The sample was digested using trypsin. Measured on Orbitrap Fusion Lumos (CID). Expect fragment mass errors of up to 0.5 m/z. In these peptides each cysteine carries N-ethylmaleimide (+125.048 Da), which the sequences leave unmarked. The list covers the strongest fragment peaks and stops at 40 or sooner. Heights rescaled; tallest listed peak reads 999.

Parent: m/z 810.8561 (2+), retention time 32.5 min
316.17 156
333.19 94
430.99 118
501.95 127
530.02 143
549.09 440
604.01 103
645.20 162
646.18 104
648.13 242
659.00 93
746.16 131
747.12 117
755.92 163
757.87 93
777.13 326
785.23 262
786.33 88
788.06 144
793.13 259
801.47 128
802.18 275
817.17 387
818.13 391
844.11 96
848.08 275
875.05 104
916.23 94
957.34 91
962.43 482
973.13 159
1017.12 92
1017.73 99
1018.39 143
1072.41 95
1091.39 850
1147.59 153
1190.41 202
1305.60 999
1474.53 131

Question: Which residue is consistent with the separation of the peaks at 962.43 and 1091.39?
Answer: The interval measures 128.96 and matches glutamate (E), residue mass 129.04.

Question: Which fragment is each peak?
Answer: 333.19 y3, 549.09 y5, 648.13 y6, 777.13 y7, 848.08 y8, 962.43 y9, 1091.39 y10, 1190.41 y11, 1305.60 y12, 316.17 b2, 430.99 b3, 530.02 b4, 659.00 b5, 844.11 b7, 973.13 b8, 1072.41 b9, 1474.53 b13, 501.95 a4, 801.47 precursor-18^2+

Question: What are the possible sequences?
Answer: WEDVENAEVSEADK
Est. probability: 0.99